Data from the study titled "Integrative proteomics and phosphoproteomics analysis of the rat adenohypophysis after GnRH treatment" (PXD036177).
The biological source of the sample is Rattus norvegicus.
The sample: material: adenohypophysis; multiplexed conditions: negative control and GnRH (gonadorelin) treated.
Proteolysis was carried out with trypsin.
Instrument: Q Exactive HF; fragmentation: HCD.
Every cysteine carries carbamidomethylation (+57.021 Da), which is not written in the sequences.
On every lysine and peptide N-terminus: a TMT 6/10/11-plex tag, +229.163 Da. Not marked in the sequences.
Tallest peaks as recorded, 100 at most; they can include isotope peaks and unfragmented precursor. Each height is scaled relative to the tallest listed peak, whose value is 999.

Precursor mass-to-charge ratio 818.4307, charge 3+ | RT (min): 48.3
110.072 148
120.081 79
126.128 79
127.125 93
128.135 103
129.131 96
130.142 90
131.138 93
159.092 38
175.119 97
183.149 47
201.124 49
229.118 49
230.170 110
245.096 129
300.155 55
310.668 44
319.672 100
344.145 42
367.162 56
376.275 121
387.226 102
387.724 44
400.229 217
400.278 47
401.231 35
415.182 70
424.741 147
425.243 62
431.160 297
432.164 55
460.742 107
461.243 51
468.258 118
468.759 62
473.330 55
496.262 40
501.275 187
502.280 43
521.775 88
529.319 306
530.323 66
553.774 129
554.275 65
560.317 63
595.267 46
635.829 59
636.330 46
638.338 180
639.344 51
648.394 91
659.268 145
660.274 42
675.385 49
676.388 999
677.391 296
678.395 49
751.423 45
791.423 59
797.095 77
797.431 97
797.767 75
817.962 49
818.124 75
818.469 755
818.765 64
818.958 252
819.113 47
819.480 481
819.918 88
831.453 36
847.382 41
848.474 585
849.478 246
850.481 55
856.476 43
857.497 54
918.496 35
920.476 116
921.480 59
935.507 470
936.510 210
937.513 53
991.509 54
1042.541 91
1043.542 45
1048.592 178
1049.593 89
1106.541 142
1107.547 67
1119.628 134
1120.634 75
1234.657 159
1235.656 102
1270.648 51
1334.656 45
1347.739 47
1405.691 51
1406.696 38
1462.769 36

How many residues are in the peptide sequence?
20 amino acid residues.

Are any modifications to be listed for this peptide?
Yes. Reportable: oxidation on M6.

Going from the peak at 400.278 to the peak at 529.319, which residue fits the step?
Difference 129.041, in line with glutamate (E) (residue mass 129.043).

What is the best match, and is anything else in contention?
GIEFPM(+15.99)ADLDALSPIHTPQR (confident)

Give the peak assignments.
y1	175.119
y3	400.229
y4	501.275
y5	638.338
y5++	319.672
y6	751.423
y7	848.474
y7++	424.741
y8	935.507
y8++	468.258
y9	1048.592
y10	1119.628
y10++	560.317
y11	1234.657
y12	1347.739
y13	1462.769
b2	400.278
b3	529.319
b4	676.388
b6	920.476
b7	991.509
b8	1106.541
b10	1334.656
b11	1405.691
y5-H2O++	310.668
y7-NH3	831.453
b6-CH4SO	856.476
b8-CH4SO	1042.541
b10-CH4SO	1270.648
a4	648.394
parent-CH4SO+++	797.095
int. LS	201.124
int. DL	229.118
int. PM(+15.99)	245.096
int. ADL	300.155
int. DLD	344.145
int. ADLD	415.182
int. PM(+15.99)AD	431.160
int. PM(+15.99)ADLD	659.268
imm H	110.072
imm F	120.081
tag ion	230.170
reporter	126.128
reporter	127.125
reporter	128.135
reporter	129.131
reporter	130.142
reporter	131.138
y3 M+1	401.231
y7++ M+1	425.243
int. PM(+15.99)AD M+1	432.164
y8++ M+1	468.759
y4 M+1	502.280
b3 M+1	530.323
y5 M+1	639.344
int. PM(+15.99)ADLD M+1	660.274
b4 M+1	677.391
b4 M+2	678.395
parent-CH4SO+++ M+1	797.431
parent-CH4SO+++ M+2	797.767
y7 M+1	849.478
y7 M+2	850.481
b6 M+1	921.480
y8 M+1	936.510
y8 M+2	937.513
b8-CH4SO M+1	1043.542
y9 M+1	1049.593
b8 M+1	1107.547
y10 M+1	1120.634
y11 M+1	1235.656
b11 M+1	1406.696

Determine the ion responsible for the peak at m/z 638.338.
m/z 638.338 is due to y5, that is, the last 5 residues (HTPQR), charge 1+.

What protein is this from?
Target of myb1 like 2 membrane trafficking protein (Tom1l2, A0A8I5ZP70), residues 148 to 167.

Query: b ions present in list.
b2, b3, b4, b6, b7, b8, b10 and b11.

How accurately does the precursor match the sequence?
That is an error of +3.2 ppm, since the calculated m/z is 818.4281.